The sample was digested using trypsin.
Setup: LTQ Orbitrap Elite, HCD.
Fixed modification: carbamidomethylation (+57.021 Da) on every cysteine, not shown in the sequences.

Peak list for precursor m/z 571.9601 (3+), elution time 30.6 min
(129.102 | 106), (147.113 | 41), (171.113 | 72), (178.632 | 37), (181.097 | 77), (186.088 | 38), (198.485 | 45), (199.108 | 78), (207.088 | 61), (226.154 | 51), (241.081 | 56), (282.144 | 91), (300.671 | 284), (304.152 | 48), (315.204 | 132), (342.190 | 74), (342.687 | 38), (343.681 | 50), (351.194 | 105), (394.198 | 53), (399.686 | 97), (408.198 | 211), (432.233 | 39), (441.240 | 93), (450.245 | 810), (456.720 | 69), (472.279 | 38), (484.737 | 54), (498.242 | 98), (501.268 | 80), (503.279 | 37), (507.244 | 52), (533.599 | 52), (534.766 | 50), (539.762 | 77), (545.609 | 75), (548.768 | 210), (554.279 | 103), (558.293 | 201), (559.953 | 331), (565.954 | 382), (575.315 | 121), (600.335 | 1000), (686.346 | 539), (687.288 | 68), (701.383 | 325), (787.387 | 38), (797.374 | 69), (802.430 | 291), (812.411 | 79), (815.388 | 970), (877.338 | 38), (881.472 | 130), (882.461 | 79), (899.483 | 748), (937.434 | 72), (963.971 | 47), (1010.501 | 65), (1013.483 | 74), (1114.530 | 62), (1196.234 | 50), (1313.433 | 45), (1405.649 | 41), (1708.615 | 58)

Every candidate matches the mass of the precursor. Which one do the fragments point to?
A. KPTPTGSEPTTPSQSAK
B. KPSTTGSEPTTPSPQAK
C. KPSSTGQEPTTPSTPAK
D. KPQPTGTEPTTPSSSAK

Option C: KPSSTGQEPTTPSTPAK.

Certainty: confident
Ions assigned: 600.34 y6, 815.39 b8, 450.25 y9^2, 899.48 y9, 686.35 b7, 565.95 precursor-H2O^3, 701.38 y7, 802.43 y8, 300.67 y6^2, 408.20 b8^2, 548.77 b11-H2O^2, 558.29 b6, 315.20 y3, 881.47 y9-H2O, 129.10 y1-H2O, 351.19 y7^2, 498.24 b10-H2O^2, 399.69 b8-NH3^2, 441.24 y9-H2O^2, 501.27 b5, 882.46 y9-NH3, 199.11 int PT, 181.10 int PT-H2O, 1013.48 b10, 342.19 y7-H2O^2, 171.11 int PT-CO, 456.72 b9^2, 797.37 b8-H2O, 1010.50 y10-H2O, 1114.53 b11, 507.24 b10^2, 226.15 b2, 343.68 b7^2, 147.11 y1, 186.09 int GQ, 342.69 y7-NH3^2, 503.28 y5